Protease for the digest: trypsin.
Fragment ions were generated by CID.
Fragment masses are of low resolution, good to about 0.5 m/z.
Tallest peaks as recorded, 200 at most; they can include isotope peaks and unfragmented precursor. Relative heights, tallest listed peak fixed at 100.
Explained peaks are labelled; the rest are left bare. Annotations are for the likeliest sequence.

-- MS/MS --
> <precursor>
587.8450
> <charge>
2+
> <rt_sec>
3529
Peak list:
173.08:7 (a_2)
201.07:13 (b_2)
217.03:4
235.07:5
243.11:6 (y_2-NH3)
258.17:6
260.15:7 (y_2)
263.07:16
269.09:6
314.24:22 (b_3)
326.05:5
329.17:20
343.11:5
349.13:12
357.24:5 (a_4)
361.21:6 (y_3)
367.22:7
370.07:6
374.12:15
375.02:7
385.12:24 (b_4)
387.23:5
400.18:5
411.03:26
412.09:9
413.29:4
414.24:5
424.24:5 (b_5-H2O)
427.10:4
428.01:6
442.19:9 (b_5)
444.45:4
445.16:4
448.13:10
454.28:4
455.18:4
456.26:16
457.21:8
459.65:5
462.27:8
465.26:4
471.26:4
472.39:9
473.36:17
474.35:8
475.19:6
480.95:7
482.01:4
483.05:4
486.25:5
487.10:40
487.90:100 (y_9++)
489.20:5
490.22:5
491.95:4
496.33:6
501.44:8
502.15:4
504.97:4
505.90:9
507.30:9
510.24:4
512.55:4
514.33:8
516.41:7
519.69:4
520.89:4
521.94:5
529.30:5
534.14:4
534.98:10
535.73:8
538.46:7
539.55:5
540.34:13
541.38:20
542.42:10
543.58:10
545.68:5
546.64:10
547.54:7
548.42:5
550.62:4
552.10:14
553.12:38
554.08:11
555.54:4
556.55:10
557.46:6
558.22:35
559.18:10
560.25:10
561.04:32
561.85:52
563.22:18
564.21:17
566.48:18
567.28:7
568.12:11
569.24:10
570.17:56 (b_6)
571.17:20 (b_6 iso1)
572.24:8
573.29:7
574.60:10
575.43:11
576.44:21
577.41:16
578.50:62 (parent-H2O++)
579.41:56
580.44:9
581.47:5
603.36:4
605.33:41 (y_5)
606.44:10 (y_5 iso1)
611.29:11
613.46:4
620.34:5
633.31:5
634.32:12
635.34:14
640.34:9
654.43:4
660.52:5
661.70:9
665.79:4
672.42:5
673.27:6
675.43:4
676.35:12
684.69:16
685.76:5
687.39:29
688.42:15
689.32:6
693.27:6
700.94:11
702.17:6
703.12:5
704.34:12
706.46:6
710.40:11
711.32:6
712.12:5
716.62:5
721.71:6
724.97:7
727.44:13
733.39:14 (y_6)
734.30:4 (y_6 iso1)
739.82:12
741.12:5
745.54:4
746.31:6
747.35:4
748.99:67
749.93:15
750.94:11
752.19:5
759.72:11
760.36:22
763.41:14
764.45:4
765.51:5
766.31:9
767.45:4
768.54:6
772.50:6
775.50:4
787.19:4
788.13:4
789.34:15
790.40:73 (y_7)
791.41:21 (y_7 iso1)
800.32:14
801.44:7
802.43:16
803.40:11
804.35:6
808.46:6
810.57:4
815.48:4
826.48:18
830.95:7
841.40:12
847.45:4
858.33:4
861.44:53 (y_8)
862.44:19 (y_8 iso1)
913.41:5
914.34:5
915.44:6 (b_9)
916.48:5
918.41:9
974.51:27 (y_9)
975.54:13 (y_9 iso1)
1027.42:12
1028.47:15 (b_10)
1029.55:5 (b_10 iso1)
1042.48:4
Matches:
#1 SLLAGQPFTLK [99%]
PTMs: none; Precursor mass error: -0.3 ppm; Intensity explained: 28%; Bonds covered: 8 of 10; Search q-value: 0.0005; Precursor neutral mass: 1173.675 Da; Order taken from the database: S1-L2, P7-F8